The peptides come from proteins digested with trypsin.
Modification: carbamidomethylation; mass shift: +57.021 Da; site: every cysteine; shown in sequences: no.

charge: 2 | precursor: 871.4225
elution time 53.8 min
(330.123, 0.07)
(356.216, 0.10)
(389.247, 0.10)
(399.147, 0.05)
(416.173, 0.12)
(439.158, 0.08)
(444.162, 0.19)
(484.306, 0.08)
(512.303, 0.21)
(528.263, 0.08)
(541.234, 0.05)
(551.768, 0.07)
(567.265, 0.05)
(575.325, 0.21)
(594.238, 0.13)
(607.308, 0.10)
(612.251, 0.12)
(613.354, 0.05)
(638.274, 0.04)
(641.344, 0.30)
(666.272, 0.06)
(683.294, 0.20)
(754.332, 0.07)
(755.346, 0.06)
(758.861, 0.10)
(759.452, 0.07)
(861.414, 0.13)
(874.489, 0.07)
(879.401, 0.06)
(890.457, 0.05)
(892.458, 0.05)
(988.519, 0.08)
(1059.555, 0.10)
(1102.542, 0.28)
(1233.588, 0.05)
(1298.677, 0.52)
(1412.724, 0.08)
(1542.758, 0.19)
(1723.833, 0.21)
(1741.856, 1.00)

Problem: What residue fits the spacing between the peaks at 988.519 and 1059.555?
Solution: The gap amounts to 71.036; the matching residue is alanine (A) at residue mass 71.037.

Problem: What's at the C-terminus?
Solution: R (arginine).

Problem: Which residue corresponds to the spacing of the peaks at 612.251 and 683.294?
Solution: The observed gap, 71.043, agrees with the residue mass of alanine (A), 71.037.

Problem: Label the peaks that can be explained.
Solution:
389.247 y3 +TLR
575.325 y4 +W
759.452 y6 +AL
874.489 y7 +D
988.519 y8 +N
1059.555 y9 +A
1298.677 y12 +PAA
1412.724 y13 +N
541.234 b5
612.251 b6 +A
683.294 b7 +A
754.332 b8 +A
641.344 y12-NH3^2+
666.272 b7-NH3

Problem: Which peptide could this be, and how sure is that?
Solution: AEENPAAANDALWTLR (firm)

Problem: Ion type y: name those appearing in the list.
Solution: y3, y4, y6, y7, y8, y9, y12 and y13.

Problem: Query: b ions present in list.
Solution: b5, b6, b7 and b8.